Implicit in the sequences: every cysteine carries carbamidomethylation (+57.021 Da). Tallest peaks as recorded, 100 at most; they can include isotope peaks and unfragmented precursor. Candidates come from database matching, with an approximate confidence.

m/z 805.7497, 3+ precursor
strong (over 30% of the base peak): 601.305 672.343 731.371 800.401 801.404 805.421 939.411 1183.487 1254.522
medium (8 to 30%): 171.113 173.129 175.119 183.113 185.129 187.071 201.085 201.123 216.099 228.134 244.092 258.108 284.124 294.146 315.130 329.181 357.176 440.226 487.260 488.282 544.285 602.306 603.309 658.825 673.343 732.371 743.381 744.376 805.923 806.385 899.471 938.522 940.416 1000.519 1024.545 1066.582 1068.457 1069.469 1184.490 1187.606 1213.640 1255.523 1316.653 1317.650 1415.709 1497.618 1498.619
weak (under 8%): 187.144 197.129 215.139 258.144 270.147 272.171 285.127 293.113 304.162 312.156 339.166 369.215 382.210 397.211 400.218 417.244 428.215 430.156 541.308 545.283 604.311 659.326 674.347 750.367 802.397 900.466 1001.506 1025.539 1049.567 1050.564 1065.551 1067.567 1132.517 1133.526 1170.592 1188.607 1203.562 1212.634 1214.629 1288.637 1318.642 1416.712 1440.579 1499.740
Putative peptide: IAAERPLTGDYEVTVGAAGGPGASR
ID confidence: high, 99%
Lower-ranked matches: none close
Share of listed intensity explained: 44%
From protein: NAD(P)-binding domain-containing protein (A0A674H3V4)
Species: Taeniopygia guttata
Observed mass: 2414.227 Da
Residues the ladder does not order: I1-A2, A3-R5, P6-D10, P21-S24
Labelled peaks: y1 at 175.119 | b2 at 185.129 | internal GAS at 216.099 | internal VGA at 228.134 | internal TVG at 258.144 | internal TVGA at 329.181 | internal PLTG at 369.215 | y5 at 487.260 | b5 at 541.308 | y6 at 544.285 | y6 iso1 at 545.283 | y7 at 601.305 | y7 iso1 at 602.306 | y7 iso2 at 603.309 | y7 iso3 at 604.311 | b12^2 at 658.825 | b12^2 iso1 at 659.326 | y8 at 672.343 | y8 iso1 at 673.343 | y8 iso2 at 674.347 | y9 at 743.381 | y23^3 at 744.376 | b14-NH3^2 at 750.367 | y10 at 800.401 | y10 iso1 at 801.404 | y11 at 899.471 | y11 iso1 at 900.466 | y12 at 1000.519 | b10 at 1024.545 | b10 iso1 at 1025.539 | b11-NH3 at 1170.592 | b11 at 1187.606 | b11 iso1 at 1188.607 | b12 at 1316.653 | b12 iso1 at 1317.650 | b13 at 1415.709 | b13 iso1 at 1416.712 | b14-NH3 at 1499.740

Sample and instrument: Origin (species): Taeniopygia guttata. The sample: run type: fraction series; extract: RIPA buffer protein extract, SDS-PAGE in-gel tryptic digest. Enzyme used for proteolysis: trypsin. MS2 spectra: HCD, acquired on Q Exactive.